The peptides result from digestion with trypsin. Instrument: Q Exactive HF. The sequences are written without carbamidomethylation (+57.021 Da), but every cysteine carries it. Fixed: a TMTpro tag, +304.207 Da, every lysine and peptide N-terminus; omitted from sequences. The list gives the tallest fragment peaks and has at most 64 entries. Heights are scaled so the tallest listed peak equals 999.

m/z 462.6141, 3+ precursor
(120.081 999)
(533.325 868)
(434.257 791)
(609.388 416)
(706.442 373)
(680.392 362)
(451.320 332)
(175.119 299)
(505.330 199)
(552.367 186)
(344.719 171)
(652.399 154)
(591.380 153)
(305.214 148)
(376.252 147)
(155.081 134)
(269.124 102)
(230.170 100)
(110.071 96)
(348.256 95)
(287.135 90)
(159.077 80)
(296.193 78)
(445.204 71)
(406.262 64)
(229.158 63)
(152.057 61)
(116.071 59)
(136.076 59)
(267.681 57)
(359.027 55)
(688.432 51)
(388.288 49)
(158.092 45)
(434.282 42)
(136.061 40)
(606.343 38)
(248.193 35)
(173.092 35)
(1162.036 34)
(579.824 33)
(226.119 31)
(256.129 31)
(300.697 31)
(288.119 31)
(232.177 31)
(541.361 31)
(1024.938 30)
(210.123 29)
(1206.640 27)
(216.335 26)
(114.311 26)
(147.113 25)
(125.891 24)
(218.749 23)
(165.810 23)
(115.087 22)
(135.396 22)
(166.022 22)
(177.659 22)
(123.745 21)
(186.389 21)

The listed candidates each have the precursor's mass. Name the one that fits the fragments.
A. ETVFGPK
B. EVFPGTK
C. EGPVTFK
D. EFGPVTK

B = EVFPGTK.

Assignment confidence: 99%
Explained peaks: 120.081 = imm F, 533.325 = b2, 434.257 = b1, 609.388 = y3, 706.442 = y4, 680.392 = b3, 451.320 = y1, 505.330 = a2, 552.367 = y2, 344.719 = y4-H2O++, 652.399 = a3, 591.380 = y3-H2O, 305.214 = cleaved tag, 155.081 = internal PG, 159.077 = internal GT, 296.193 = y3-H2O++, 406.262 = a1, 267.681 = y2-H2O++, 688.432 = y4-H2O, 256.129 = internal PGT